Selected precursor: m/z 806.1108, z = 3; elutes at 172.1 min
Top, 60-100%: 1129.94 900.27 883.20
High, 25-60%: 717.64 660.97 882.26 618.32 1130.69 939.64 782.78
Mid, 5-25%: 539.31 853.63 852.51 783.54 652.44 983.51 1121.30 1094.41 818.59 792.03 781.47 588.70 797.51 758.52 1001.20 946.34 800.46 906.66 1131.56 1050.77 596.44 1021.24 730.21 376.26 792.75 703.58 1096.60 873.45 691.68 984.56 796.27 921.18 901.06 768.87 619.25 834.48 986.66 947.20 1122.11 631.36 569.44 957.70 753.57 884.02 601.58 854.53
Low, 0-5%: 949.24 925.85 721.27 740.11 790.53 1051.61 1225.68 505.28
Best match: [TMT6plex]-SVSDSEK[TMT6plex]EIMAEIYK[TMT6plex]
Assignment confidence: 99%
Theoretical neutral mass: 2415.3176 Da; Precursor mass error: -2.9 ppm; Explained intensity: 50%; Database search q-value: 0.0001; Source protein: Cathepsin B (Ctsb, P00787); Location: 231-245; Peptide ends: one end was not made by the enzyme; Order taken from the database: S5-E6
Ion assignments: 900.27 (y11^2+), 883.20 (b12^2+), 717.64 (b9^2+), 660.97 (b8^2+), 618.32 (b4), 939.64 (b13^2+), 539.31 (y2), 852.51 (y5), 652.44 (y3), 983.51 (y6), 818.59 (b11^2+), 792.03 (y9^2+), 781.47 (y4), 1001.20 (y13^2+), 800.46 (precursor-H2O^3+), 1050.77 (y14^2+), 596.44 (b7^2+), 1021.24 (b14^2+), 376.26 (y1), 1096.60 (y7), 984.56 (y6 13C), 619.25 (b4 13C), 957.70 (y12^2+), 1225.68 (y8)

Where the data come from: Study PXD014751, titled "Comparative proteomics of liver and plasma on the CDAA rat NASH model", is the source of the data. Organism of origin: Rattus norvegicus. Sample conditions: strain: Han Wistar (RjHan:WI); time: 12 weeks on diet; diet: CDAA and CSAA animals mixed in one TMT plex. Proteins were subjected to digestion with trypsin. Acquisition details: instrument Orbitrap Fusion Lumos, fragmentation CID. The fragment scans are low resolution (about ±0.5 m/z).